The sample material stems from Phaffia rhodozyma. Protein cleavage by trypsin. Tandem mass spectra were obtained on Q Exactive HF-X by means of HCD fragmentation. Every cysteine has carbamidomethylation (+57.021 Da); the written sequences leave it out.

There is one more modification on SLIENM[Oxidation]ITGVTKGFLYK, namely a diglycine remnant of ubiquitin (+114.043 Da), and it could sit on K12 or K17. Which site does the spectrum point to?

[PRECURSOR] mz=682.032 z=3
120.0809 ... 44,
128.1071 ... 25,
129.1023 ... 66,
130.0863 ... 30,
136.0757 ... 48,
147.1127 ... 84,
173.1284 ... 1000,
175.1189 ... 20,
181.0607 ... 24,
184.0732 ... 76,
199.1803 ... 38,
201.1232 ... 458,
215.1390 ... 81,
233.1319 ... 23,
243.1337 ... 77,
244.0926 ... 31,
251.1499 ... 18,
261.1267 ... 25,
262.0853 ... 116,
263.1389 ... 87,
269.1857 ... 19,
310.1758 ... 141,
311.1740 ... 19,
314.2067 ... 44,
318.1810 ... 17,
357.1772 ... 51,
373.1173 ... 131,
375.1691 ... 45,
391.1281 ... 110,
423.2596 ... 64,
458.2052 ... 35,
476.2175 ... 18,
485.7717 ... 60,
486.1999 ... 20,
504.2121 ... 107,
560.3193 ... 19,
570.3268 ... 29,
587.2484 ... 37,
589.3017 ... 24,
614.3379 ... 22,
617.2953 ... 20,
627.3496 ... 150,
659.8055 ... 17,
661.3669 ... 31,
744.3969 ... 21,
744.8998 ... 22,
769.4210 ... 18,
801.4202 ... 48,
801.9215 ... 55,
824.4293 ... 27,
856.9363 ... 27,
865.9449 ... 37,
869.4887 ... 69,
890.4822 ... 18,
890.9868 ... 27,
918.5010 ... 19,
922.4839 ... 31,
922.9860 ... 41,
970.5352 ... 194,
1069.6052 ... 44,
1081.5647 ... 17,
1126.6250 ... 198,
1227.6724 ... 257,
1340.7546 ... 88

The fragment evidence, y1+ at 147.1127, y2+ at 310.1758 and y5+ at 627.3496, agrees with K12 but not with K17. Result: site K12, SLIENM[Oxidation]ITGVTK[GG]GFLYK.

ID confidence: 99%
Explained peaks: 120.0809 (Imm-F) | 129.1023 (y1-H2O+) | 130.0863 (y1-NH3+) | 136.0757 (Imm-Y) | 147.1127 (y1+) | 173.1284 (a2+) | 201.1232 (b2+) | 215.1390 (int IT) | 233.1319 (int M[Oxidation]I-CO) | 243.1337 (int IE) | 244.0926 (int EN) | 261.1267 (int M[Oxidation]I) | 262.0853 (int NM[Oxidation]) | 310.1758 (y2+) | 314.2067 (b3+) | 318.1810 (int GFL) | 357.1772 (int IEN) | 373.1173 (int ENM[Oxidation]-H2O) | 375.1691 (int NM[Oxidation]I) | 391.1281 (int ENM[Oxidation]) | 423.2596 (y3+) | 476.2175 (int NM[Oxidation]IT) | 485.7717 (y7++) | 504.2121 (int IENM[Oxidation]) | 560.3193 (int K[GG]GFL) | 570.3268 (y4+) | 614.3379 (y10++) | 627.3496 (y5+) | 744.3969 (y12++) | 744.8998 (y12++ isotope) | 769.4210 (y13-CH4SO++) | 801.4202 (y13++) | 801.9215 (y13++ isotope) | 856.9363 (y14-H2O++) | 865.9449 (y14++) | 869.4887 (y6+) | 890.4822 (y15-CH4SO++) | 890.9868 (y15-CH4SO++ isotope) | 922.4839 (y15++) | 922.9860 (y15++ isotope) | 970.5352 (y7+) | 1069.6052 (y8+) | 1126.6250 (y9+) | 1227.6724 (y10+) | 1340.7546 (y11+)